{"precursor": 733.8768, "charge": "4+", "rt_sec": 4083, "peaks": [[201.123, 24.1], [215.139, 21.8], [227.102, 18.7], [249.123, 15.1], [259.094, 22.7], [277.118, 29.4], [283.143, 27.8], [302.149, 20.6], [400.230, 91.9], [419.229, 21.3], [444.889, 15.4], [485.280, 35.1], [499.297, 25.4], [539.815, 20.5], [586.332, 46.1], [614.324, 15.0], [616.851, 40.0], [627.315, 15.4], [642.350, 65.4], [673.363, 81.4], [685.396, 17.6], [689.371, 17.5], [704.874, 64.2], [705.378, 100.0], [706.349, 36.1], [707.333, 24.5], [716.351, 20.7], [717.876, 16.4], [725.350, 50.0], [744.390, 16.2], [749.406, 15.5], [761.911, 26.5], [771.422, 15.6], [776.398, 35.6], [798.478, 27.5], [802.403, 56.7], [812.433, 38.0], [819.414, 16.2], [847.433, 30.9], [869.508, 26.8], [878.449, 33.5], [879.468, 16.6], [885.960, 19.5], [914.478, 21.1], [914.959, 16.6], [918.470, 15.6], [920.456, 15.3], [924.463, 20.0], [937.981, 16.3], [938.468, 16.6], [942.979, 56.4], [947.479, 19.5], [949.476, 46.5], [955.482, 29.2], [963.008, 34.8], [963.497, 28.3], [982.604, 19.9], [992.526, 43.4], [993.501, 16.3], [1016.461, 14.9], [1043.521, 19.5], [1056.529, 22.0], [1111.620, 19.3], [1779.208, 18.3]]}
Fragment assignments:
- y3, 400.230
- y4, 499.297
- y5, 586.332
- y6, 673.363
- b6, 685.396
- b13(2+), 749.406
- b7, 798.478
- y7, 802.403
- b8, 869.508
- b15(2+), 878.449
- b16(2+), 942.979
- y8, 949.476
- b9, 982.604
- b17(2+), 992.526
Suggested sequence: VSRQTLLALEKEEEEEVFESSVPQR, probability 99%
Precursor mass error: -1.5 ppm
Matched intensity: 31%
Protein's organism: Homo sapiens
Order taken from the database: V1-L6, E10-E13, P23-R25

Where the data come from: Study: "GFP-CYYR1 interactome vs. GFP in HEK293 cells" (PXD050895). The sample derives from Homo sapiens. Experimental condition: strain: HEK293; material: cell lysate; extract: GFP-Trap affinity pull-down. Digestion of the proteins employed trypsin. Fragmentation was carried out by HCD, with Q Exactive HF-X as the instrument.